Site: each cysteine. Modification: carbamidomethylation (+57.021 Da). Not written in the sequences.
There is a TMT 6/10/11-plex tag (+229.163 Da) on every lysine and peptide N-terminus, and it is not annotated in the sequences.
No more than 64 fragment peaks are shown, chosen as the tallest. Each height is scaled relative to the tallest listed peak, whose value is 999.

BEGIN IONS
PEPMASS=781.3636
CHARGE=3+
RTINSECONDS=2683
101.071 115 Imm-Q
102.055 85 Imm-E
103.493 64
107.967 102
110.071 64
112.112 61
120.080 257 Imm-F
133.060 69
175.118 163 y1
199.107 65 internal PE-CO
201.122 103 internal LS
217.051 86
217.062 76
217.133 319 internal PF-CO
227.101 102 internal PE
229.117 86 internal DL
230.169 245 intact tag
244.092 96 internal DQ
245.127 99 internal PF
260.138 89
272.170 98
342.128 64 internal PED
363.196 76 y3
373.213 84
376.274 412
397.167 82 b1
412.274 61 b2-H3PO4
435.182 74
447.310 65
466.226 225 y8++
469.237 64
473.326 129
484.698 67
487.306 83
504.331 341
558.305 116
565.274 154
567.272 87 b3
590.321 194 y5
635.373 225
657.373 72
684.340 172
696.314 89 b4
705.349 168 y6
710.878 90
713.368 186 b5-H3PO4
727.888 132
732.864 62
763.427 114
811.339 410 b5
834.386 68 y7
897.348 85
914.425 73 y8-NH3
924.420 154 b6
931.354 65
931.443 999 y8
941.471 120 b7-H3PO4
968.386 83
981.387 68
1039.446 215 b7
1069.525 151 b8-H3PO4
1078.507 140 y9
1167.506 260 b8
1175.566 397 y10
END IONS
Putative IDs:
* S[Phospho]LGEDLDQPFPEDNLSTR (99%)
Elemental formula: C94[13C]4H154N24[15N]O39P
Theoretical neutral mass: 2341.0678 Da
Precursor mass error: +0.5 ppm
Explained intensity: 63%
Protein: Ankyrin repeat domain-containing protein SOWAHB (sowahb, A0AC58ICA0)
Neutral mass: 2341.069 Da
Residues whose order the peaks leave open: L2-G3, N14-L15, S16-T17

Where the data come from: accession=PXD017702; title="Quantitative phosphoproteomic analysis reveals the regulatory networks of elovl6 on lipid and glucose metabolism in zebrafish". Sample source (organism): Danio rerio. Liver lysis in 8 M urea, trypsin digestion, TMT labelling and pooling, high-pH reverse-phase fractionation into 6 fractions, IMAC phosphopeptide enrichment; nanoLC (EASY-nLC 1000) Q Exactive Plus DDA, HCD. Enzymatic digestion was performed using trypsin. MS instrument: Q Exactive Plus | fragmentation: HCD.